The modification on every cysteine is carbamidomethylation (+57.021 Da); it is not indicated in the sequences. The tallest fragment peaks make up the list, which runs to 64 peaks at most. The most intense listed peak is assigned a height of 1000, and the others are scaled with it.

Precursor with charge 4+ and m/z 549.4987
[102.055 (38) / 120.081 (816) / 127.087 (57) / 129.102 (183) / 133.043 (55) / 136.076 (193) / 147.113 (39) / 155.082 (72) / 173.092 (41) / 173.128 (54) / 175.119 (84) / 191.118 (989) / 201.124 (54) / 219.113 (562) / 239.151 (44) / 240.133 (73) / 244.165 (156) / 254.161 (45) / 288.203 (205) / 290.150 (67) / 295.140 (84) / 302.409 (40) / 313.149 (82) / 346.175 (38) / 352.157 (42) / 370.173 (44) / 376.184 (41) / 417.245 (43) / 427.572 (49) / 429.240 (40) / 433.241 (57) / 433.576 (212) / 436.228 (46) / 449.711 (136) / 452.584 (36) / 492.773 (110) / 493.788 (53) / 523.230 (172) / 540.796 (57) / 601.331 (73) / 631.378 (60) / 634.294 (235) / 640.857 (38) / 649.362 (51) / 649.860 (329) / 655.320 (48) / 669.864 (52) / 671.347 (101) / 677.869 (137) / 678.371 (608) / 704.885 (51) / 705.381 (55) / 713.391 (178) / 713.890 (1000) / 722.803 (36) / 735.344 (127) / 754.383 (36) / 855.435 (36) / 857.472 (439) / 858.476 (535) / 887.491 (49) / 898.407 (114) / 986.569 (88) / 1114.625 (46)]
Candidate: unidentified
Neutral mass: 2193.966 Da

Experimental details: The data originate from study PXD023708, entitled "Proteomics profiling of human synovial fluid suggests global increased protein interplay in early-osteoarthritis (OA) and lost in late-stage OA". The sample comes from Homo sapiens. The sample: material: synovial fluid; clinical group: knee osteoarthritis. Digested with trypsin. How were the spectra acquired? On Q Exactive HF-X, using HCD.